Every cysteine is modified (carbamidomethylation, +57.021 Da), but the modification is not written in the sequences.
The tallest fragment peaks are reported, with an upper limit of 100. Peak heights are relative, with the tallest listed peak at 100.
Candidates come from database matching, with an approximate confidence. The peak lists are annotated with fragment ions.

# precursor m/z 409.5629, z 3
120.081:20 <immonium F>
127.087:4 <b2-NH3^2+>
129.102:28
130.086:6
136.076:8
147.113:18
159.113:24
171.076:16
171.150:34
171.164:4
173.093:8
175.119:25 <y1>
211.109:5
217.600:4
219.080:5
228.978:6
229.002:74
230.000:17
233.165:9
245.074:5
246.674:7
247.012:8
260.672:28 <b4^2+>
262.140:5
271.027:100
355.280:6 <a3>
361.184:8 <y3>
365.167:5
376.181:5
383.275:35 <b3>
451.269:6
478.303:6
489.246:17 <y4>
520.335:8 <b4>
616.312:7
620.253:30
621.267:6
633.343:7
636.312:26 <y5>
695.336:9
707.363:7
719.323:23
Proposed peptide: RLLHAFQADR
Probability: 99%
Modified residues: none; Formula: C54H87N19O14; Calculated mass: 1225.6680 Da; Share of listed intensity explained: 26%; Protein match: Uncharacterized protein LOC113497382 (LOC113497382, A0A7E5VWK0); Organism: Trichoplusia ni

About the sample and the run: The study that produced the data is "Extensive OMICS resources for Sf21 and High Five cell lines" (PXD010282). Organisms in this study: Spodoptera frugiperda and Trichoplusia ni. Experimental condition: strain: High Five; material: cells; extract: tryptic peptides, high pH reversed-phase prefractionated; method: MaxQuant Andromeda peak list, HCD FTMS. Protein cleavage by trypsin. Where isotope peaks gave a fragment's charge, it was converted to its singly charged m/z.